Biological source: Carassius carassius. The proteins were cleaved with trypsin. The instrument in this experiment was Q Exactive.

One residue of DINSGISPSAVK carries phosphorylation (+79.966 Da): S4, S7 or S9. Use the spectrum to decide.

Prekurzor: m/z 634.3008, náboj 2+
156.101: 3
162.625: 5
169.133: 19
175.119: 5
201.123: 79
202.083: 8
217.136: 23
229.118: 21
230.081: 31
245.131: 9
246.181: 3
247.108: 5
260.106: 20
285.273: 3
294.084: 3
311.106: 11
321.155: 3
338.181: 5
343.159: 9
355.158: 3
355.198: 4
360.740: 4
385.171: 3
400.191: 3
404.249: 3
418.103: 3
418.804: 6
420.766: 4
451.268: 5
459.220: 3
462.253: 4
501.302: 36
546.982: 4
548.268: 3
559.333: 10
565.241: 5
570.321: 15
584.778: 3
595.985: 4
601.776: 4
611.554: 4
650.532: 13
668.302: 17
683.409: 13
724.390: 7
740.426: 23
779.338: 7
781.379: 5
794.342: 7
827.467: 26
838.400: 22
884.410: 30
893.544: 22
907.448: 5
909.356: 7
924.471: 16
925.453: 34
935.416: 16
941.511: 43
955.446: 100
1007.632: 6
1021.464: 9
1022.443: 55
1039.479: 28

y4 at 404.249 and y5 at 501.302 can be matched with the modification on S7, but not with it on S9. A modification at S7 accounts for y6 at 668.302, y7 at 781.379 and y8 at 838.400, whereas one at S4 does not. Site = S7; peptide = DINSGIS(ph)PSAVK.

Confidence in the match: almost certain
Fragment assignments:
mz,ion
246.181,y2
404.249,y4
501.302,y5
668.302,y6
781.379,y7
838.400,y8
925.453,y9
1039.479,y10
229.118,b2
343.159,b3
570.321,y6-H3PO4
683.409,y7-H3PO4
740.426,y8-H3PO4
827.467,y9-H3PO4
941.511,y10-H3PO4
1021.464,y10-H2O
1022.443,y10-NH3
201.123,a2
202.083,int. NS
355.198,int. PSAV